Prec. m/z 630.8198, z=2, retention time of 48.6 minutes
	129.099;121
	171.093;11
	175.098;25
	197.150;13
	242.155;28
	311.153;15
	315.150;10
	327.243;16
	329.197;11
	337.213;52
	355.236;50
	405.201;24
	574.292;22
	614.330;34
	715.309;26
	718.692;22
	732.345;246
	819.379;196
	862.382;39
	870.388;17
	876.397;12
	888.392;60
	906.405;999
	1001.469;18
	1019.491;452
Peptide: (ac)-AKISSPTETER
How sure: firm
Formula: C52H89N15O21
Explained intensity: 83%
Species: Homo sapiens
Precursor neutral mass: 1259.625 Da
What each peak is:
- b3, 355.236
- y3, 405.201
- y10^2, 574.292
- y6-17, 715.309
- y6, 732.345
- y7, 819.379
- y8-18, 888.392
- y8, 906.405
- y9-18, 1001.469
- y9, 1019.491

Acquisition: Material from Homo sapiens was analysed. The sample: material: skin tissue, formalin-fixed paraffin-embedded, laser-capture microdissected; clinical group: normal skin. Digestion was done with trypsin. The data come from LTQ Orbitrap.